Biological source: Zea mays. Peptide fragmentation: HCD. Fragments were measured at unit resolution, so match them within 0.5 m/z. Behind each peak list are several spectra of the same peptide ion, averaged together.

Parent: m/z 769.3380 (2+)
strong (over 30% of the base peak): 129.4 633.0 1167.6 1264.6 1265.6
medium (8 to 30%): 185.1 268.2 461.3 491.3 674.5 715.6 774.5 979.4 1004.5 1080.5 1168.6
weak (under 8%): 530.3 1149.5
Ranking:
- SSVPSTDMEIDDNK: 90%
Mods: none; Molecular formula: C61H100N16O28S; Theoretical neutral mass: 1536.6614 Da; Explained intensity: 74%
Annotated peaks: 491.3 -> y4+, 633.0 -> y11++, 674.5 -> b7+, 979.4 -> y8+, 1080.5 -> y9+, 1149.5 -> y10-H2O+, 1167.6 -> y10+, 1168.6 -> y10+ isotope, 1264.6 -> y11+, 1265.6 -> y11+ isotope